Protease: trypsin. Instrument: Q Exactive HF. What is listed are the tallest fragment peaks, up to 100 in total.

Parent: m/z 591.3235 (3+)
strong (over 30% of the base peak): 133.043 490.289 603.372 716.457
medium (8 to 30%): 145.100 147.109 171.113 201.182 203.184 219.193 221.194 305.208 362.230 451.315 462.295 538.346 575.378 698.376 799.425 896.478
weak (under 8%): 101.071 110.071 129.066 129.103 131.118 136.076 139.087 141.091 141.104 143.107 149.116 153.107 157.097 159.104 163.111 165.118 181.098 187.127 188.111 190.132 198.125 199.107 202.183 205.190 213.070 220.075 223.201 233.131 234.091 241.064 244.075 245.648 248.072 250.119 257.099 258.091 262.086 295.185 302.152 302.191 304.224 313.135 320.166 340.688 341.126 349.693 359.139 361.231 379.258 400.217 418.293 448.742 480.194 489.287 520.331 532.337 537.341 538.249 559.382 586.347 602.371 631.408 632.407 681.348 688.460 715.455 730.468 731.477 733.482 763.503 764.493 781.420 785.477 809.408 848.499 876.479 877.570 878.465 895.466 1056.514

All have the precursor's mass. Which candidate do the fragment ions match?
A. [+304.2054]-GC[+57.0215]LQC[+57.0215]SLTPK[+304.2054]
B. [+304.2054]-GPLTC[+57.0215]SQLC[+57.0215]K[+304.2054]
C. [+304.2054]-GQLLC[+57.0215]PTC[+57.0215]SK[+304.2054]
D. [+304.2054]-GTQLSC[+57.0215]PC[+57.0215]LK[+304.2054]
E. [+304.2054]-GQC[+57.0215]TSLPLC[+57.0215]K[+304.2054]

C, which is [+304.2054]-GQLLC[+57.0215]PTC[+57.0215]SK[+304.2054].

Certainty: almost certain, 99%
Peak assignments: 101.071 Imm-Q, 133.043 Imm-C(cam), 171.113 internal-PT-28, 181.098 internal-PT-18, 199.107 internal-PT, 234.091 internal-TC[+57.0215]-28, 244.075 internal-TC[+57.0215]-18, 258.091 internal-C[+57.0215]P, 262.086 internal-TC[+57.0215], 305.208 intact tag, 340.688 y3-18^2, 341.126 internal-C[+57.0215]PT-18, 349.693 y3^2, 359.139 internal-C[+57.0215]PT, 362.230 b1, 400.217 y4^2, 448.742 y5^2, 451.315 y1, 462.295 a2, 490.289 b2, 520.331 y2-18, 538.346 y2, 575.378 a3, 586.347 b3-17, 603.372 b3, 681.348 y3-17, 688.460 a4, 698.376 y3, 716.457 b4, 781.420 y4-18, 799.425 y4, 876.479 b5, 878.465 y5-18, 896.478 y5, 1056.514 y6